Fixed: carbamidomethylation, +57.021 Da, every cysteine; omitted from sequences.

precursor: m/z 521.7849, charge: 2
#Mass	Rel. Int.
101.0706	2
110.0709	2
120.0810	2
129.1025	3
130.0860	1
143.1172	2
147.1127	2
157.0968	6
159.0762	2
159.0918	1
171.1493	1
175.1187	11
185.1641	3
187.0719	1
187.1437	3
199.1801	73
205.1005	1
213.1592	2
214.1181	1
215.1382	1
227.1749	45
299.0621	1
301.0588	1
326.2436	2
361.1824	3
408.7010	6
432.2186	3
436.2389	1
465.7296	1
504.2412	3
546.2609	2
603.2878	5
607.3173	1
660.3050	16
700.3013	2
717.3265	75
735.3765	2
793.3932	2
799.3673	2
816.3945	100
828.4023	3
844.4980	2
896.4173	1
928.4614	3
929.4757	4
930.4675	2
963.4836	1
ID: LIVGGGNAADR (0.99)
Chemical formula: C43H75N15O15
Matched intensity: 88%
Cleavages seen: 9 of 10
Order taken from the database: A9-D10
Annotation:
internal VG-CO	129.1025
internal VG	157.0968
internal AD-CO	159.0762
y1	175.1187
internal AD	187.0719
a2	199.1801
internal VGG	214.1181
b2	227.1749
b3	326.2436
y3	361.1824
y9++	408.7010
y4	432.2186
y5	546.2609
y6	603.2878
y7	660.3050
y8-NH3	700.3013
y8	717.3265
y9-NH3	799.3673
y9	816.3945
y10	929.4757
Probably co-isolated: VLHEGAQIDVGGNEK, 3+, precursor 522.60. Ions: y1 147.1127, b2 213.1592, y5 504.2412, b6 607.3173, b7 735.3765, b9 963.4836

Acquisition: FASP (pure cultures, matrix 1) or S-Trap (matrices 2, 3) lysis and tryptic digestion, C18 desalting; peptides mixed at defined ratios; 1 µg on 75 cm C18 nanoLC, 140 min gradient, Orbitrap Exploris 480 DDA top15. The sample was digested using trypsin. The mass spectrometer used was Orbitrap Exploris 480, with HCD as the fragmentation method.